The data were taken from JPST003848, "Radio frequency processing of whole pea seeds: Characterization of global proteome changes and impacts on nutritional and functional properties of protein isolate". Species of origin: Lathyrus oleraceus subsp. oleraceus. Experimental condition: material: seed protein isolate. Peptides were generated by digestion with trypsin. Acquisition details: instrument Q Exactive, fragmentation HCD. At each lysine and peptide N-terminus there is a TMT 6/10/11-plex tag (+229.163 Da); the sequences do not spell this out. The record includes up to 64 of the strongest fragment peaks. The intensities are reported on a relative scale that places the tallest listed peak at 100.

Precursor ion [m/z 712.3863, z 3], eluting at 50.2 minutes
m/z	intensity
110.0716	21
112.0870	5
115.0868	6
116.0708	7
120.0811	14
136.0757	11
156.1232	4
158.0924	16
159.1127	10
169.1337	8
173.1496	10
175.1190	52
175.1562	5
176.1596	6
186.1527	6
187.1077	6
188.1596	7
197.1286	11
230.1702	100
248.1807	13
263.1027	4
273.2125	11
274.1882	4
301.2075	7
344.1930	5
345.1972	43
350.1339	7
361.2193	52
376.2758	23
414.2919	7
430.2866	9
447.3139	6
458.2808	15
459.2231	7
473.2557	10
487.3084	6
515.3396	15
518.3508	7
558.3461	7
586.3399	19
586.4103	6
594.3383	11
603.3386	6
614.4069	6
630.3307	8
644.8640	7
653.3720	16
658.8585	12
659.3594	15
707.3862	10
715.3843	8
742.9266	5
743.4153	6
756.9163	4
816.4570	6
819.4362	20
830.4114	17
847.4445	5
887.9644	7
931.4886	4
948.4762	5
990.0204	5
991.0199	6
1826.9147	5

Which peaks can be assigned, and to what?
| m/z | ion |
|---|---|
| 112.0870 | imm R-NH3 |
| 120.0811 | imm F |
| 158.0924 | y1-NH3 |
| 159.1127 | internal-SV-CO |
| 169.1337 | internal-PV-CO |
| 175.1190 | y1 |
| 187.1077 | internal-SV |
| 197.1286 | internal-PV |
| 230.1702 | whole tag |
| 263.1027 | internal-FD |
| 274.1882 | y2 |
| 344.1930 | y3-NH3 |
| 345.1972 | b1 |
| 350.1339 | internal-FDS |
| 361.2193 | y3 |
| 430.2866 | a2 |
| 458.2808 | b2 |
| 459.2231 | y4-NH3 |
| 487.3084 | internal-KE |
| 558.3461 | a3 |
| 586.3399 | b3 |
| 594.3383 | b6++ |
| 644.8640 | y9-NH3++ |
| 653.3720 | y9++ |
| 658.8585 | b7++ |
| 659.3594 | b7++ M+1 |
| 707.3862 | b8++ |
| 715.3843 | b4 |
| 756.9163 | b9++ |
| 819.4362 | y7 |
| 830.4114 | b5 |
| 887.9644 | b11++ |
| 931.4886 | b12++ |
| 948.4762 | y8 |

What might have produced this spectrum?
DLQEDKEPVFDSVR, probability 99%

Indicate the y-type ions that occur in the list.
y1, y2, y3, y7, y8 and y9.

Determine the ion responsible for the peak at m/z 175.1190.
The ion at m/z 175.1190 is y1, corresponding to the last residue (R), charge 1+.

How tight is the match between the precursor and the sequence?
We calculate m/z 712.3843, so the error is +2.7 ppm.